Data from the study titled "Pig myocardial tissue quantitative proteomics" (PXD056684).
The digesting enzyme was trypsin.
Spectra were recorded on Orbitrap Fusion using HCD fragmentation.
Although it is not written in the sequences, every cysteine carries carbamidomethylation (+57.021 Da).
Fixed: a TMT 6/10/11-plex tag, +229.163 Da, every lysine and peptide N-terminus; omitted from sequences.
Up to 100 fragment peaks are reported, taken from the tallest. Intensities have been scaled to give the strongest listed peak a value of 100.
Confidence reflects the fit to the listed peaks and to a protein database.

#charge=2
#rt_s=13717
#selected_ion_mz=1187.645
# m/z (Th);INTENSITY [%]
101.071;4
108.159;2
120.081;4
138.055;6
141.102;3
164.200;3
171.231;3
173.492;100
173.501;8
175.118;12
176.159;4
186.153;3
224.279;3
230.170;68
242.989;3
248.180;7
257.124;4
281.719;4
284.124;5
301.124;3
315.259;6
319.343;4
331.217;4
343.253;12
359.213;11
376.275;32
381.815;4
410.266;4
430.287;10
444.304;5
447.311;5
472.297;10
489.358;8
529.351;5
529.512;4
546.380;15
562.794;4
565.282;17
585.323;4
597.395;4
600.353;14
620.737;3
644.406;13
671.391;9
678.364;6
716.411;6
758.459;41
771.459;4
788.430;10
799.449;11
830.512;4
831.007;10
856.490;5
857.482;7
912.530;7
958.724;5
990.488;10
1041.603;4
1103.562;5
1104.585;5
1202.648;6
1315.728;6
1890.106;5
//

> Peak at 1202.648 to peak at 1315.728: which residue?
Gap 113.080: leucine or isoleucine (L/I), residue mass 113.084.

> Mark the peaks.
{"230.170": "whole tag", "284.124": "PDA internal", "315.259": "a1", "343.253": "b1", "376.275": "y1", "430.287": "b2", "529.351": "b3", "546.380": "y3", "758.459": "y5", "788.430": "b6", "990.488": "b8", "1103.562": "b9", "1202.648": "b10", "1315.728": "b11"}

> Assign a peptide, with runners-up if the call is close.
{"ISVGSDSDLVIWDPDAVK": "very strong"}